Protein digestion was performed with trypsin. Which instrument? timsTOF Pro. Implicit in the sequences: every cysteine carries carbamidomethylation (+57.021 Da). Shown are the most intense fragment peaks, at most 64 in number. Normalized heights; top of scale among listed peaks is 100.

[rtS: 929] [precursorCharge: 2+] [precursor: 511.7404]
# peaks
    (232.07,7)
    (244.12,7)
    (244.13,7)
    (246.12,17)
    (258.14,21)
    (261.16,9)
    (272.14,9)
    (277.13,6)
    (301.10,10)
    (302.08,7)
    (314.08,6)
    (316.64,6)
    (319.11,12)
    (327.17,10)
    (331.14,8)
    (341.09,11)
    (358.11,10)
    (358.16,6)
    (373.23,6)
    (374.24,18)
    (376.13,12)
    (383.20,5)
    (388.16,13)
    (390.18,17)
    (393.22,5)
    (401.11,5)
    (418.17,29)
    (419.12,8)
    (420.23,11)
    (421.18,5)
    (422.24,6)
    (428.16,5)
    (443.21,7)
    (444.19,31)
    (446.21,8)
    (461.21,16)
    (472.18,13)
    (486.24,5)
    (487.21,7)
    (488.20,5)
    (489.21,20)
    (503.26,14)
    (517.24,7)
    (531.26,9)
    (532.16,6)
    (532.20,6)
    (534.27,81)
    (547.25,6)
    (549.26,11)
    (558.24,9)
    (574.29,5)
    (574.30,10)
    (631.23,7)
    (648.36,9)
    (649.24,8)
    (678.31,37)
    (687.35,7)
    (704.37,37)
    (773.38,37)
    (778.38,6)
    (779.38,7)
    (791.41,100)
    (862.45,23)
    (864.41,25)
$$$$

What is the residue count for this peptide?
The peptide is 9 residues long.

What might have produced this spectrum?
CASGICINK
ID confidence: near certain, 99%
Alternative assignments: none

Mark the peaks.
* 261.16 = y2 +NK
* 374.24 = y3 +I
* 534.27 = y4 +C
* 704.37 = y6 +GI
* 791.41 = y7 +S
* 862.45 = y8 +A
* 232.07 = b2 +CA
* 319.11 = b3 +S
* 376.13 = b4 +G
* 489.21 = b5 +I
* 649.24 = b6 +C
* 244.13 = y2-NH3
* 517.24 = y4-NH3
* 687.35 = y6-NH3
* 301.10 = b3-H2O
* 358.11 = b4-H2O
* 631.23 = b6-H2O
* 461.21 = a5
* 258.14 = SGI internal
* 388.16 = CIN internal
* 418.17 = SGIC internal

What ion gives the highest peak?
You are looking at y7 at m/z 791.41, which corresponds to the last 7 residues (SGICINK), charge 1+.

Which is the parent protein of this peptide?
Complement component C9 (A0A8C2DHD6, Cyprinus carpio), residues 110 to 118 (shared; other genes: 7).

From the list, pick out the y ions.
y2, y3, y4, y6, y7 and y8.

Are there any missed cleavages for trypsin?
Zero.